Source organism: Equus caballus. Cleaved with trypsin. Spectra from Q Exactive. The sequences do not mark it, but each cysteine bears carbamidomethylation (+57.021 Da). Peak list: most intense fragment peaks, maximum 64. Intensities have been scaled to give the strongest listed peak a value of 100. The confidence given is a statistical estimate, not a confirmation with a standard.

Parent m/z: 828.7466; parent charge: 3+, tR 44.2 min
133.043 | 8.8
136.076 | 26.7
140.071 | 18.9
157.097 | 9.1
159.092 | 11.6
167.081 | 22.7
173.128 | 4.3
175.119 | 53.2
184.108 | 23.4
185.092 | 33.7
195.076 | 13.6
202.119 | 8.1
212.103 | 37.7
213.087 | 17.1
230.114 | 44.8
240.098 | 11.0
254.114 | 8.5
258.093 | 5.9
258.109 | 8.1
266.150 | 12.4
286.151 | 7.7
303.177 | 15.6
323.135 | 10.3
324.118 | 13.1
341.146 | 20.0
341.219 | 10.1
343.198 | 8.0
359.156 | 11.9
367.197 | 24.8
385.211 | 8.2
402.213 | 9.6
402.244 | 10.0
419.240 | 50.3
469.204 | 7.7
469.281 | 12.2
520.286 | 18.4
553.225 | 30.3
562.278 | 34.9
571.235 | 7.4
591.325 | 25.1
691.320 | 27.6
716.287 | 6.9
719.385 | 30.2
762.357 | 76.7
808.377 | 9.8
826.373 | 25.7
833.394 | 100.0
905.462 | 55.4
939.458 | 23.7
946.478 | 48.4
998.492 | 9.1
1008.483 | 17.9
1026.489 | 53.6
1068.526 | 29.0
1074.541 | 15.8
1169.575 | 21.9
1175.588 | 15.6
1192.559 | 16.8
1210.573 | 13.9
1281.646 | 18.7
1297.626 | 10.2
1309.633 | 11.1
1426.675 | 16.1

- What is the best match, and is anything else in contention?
  VYYREDLSPSVTQLAAECVQR (confidence 0.99)

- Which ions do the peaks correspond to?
  833.394  y7
762.357  y6
1026.489  b8
175.119  y1
946.478  y8
562.278  y4
185.092  int. SP
691.320  y5
136.076  Imm-Y
826.373  b6
939.458  b7
167.081  int. SP-H2O
1281.646  a11
1008.483  b8-H2O
1192.559  b10-H2O
1074.541  y9
303.177  y2
1175.588  y10
1210.573  b10
1309.633  b11
402.244  y3
157.097  int. SP-CO
998.492  a8
133.043  Imm-C(cam)
385.211  int. LSPS
343.198  int. TQL
286.151  y2-NH3
Likely interfering peptide: QTEQTYWQATPFR, 2+, precursor 828.40. Ions: b2 230.114, b3 359.156, y3 419.240, y4 520.286, y5 591.325, y6 719.385, y7 905.462, y8 1068.526, y9 1169.575, y10 1297.626, y11 1426.675